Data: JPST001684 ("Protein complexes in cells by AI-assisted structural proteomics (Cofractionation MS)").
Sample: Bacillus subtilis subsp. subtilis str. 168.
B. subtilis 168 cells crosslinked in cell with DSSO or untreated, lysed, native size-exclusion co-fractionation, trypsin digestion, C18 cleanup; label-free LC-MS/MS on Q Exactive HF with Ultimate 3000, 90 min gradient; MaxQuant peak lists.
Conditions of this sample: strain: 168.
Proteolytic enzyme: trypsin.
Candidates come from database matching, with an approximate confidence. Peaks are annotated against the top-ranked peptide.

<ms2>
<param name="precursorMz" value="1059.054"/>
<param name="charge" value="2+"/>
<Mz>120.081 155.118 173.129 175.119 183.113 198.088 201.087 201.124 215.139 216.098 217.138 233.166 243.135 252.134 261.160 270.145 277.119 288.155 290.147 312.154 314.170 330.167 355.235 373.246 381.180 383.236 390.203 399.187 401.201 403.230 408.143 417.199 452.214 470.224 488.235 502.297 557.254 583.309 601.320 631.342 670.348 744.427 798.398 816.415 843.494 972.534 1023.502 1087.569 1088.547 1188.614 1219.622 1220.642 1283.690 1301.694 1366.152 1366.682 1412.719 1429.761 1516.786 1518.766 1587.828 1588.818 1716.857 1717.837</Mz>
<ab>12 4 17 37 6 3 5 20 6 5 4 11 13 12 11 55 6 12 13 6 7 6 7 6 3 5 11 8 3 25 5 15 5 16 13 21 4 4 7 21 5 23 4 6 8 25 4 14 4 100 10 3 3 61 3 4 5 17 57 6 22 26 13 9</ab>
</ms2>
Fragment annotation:
175.119 → y1
290.147 → y2
403.230 → y3
502.297 → y4
631.342 → y5
744.427 → y6
843.494 → y7
972.534 → y8
1087.569 → y9
1188.614 → y10
1301.694 → y11
1429.761 → y12
1516.786 → y13
1587.828 → y14
1716.857 → y15
201.124 → b2
288.155 → b3
601.320 → b6
816.415 → b8
1283.690 → y11-H2O
1412.719 → y12-NH3
183.113 → b2-H2O
270.145 → b3-H2O
583.309 → b6-H2O
670.348 → b7-H2O
798.398 → b8-H2O
173.129 → a2
198.088 → int(SQ-H2O)
201.087 → int(EA)
215.139 → int(IT)
216.098 → int(SQ)
243.135 → int(IE)
312.154 → int(SIE-H2O)
314.170 → int(IEA)
330.167 → int(SIE)
401.201 → int(SIEA)
417.199 → int(SSIE)
1588.818 → y14 isotope
First choice: ISSIEASQITDEVIEVLDR (confidence 99%)
Elemental formula: C90H153N23O35 | Calculated mass: 2116.0899 Da | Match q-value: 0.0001 | Protein: Threonylcarbamoyladenosine tRNA methylthiotransferase MtaB (mtaB, P54462) | Location: 230-248 | Neutral mass: 2116.093 Da | Residues the ladder does not order: I1-S2